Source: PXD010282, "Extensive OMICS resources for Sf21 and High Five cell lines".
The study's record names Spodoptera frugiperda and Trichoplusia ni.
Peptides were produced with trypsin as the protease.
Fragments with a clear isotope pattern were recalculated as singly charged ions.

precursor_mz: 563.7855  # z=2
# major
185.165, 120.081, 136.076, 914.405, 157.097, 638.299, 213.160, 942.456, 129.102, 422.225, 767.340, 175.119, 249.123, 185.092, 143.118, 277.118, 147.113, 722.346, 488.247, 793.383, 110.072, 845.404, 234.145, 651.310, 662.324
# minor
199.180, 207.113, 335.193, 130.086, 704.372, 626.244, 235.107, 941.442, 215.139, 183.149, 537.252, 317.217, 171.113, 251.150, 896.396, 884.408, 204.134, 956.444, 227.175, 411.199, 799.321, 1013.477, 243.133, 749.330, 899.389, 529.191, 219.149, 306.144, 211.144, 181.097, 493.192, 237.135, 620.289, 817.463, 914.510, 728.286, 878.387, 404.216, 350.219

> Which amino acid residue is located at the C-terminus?
Lysine, i.e. K.

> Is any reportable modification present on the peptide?
No modifications to list.

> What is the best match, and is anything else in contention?
LVFETDSTSK (confidence 99%)

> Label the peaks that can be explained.
120.081 → imm. F
129.102 → y1-H2O
130.086 → y1-NH3
147.113 → y1
185.165 → a2
213.160 → b2
234.145 → y2
249.123 → FE-CO internal
277.118 → FE internal
335.193 → y3
404.216 → y4-H2O
422.225 → y4
493.192 → FETD internal
537.252 → y5
620.289 → y6-H2O
638.299 → y6
749.330 → y7-H2O
767.340 → y7
896.396 → y8-H2O
914.405 → y8
1013.477 → y9

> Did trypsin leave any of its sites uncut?
Count: 0.